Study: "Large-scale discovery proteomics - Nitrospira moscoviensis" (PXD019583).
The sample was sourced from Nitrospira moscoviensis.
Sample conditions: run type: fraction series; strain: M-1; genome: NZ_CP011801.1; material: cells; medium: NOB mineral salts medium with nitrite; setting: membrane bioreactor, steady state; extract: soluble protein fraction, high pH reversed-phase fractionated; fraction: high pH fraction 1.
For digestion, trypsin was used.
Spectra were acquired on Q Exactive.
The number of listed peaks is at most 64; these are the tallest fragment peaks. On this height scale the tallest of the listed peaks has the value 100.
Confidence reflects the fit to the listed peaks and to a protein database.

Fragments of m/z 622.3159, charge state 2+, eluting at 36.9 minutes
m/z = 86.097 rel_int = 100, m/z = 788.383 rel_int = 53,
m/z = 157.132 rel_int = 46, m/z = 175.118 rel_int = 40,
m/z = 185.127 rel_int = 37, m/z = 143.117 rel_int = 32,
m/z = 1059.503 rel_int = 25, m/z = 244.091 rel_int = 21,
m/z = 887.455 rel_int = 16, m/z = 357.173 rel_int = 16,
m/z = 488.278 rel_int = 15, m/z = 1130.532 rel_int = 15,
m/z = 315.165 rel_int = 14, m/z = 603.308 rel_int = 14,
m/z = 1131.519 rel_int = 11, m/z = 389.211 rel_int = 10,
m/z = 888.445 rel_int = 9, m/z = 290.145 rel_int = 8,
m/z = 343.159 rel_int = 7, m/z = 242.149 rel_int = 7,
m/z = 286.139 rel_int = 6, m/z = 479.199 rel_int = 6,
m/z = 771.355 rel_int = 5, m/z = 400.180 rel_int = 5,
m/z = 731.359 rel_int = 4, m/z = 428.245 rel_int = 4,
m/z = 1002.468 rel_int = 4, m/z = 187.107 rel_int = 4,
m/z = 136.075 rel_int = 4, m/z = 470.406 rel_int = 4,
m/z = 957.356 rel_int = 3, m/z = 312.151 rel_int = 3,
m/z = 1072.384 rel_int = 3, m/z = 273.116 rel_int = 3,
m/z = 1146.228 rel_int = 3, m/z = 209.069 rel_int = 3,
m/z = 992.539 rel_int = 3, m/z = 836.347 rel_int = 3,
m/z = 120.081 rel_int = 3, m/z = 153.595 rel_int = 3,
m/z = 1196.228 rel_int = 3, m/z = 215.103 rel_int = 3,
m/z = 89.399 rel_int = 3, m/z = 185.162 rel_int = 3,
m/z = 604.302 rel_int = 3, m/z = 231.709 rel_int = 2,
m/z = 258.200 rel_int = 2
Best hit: IAGDVGQDVVDR
Conf.: 99%
PTMs: none
Formula: C51H86N16O20
Mass error: -2.6 ppm
Matched intensity: 78%
Backbone bonds with an ion: 11 of 11
Protein's organism: Nitrospira moscoviensis
Measured neutral mass: 1242.617 Da
Interpreted peaks: 86.097: immonium L/I | 157.132: a2 | 175.118: y1 | 185.127: b2 | 187.107: int(DV-CO) | 215.103: int(DV) | 242.149: b3 | 244.091: int(QD) | 273.116: y2-NH3 | 290.145: y2 | 343.159: int(QDV) | 357.173: b4 | 389.211: y3 | 400.180: int(DVGQ) | 488.278: y4 | 603.308: y5 | 731.359: y6 | 771.355: y7-NH3 | 788.383: y7 | 887.455: y8 | 1002.468: y9 | 1059.503: y10 | 1130.532: y11